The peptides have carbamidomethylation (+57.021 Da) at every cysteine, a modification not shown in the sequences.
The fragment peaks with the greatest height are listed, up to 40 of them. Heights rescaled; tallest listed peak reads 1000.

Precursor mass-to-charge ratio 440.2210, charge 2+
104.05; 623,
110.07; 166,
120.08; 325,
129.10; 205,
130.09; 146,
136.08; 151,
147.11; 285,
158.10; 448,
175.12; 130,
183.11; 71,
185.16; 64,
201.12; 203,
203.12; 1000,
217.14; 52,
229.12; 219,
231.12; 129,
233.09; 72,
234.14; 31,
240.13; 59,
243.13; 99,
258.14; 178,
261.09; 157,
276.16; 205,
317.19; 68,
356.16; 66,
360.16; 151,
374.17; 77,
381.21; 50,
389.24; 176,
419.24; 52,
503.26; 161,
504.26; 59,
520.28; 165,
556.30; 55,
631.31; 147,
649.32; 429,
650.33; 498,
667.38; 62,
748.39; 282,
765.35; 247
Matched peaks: 147.11 -> y1 +K; 276.16 -> y2 +E; 389.24 -> y3 +L; 520.28 -> y4 +M; 649.32 -> y5 +E; 748.39 -> y6 +V; 231.12 -> b2 +MV; 360.16 -> b3 +E; 129.10 -> y1-18; 130.09 -> y1-17; 258.14 -> y2-18; 631.31 -> y5-18; 203.12 -> a2; 201.12 -> int. VE-28; 229.12 -> int. VE; 233.09 -> int. EM-28; 243.13 -> int. LE; 261.09 -> int. EM; 356.16 -> int. EML-18; 374.17 -> int. EML; 104.05 -> immonium M
First choice: MVEMLEK
Certainty: confident, 99%
Molecular formula: C37H66N8O12S2
Error: +3.7 ppm
Explained intensity: 65%
Backbone bonds with an ion: 6 of 6
Source protein: p21-activated protein kinase-interacting protein 1 (PAK1IP1, Q9NWT1)
Neutral mass: 878.427 Da
Stretches of unproven order: none

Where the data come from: Species: Homo sapiens. The sample: strain: A549; material: cell lysate. Digested with trypsin. Tandem mass spectra were obtained on Q Exactive HF by means of HCD fragmentation.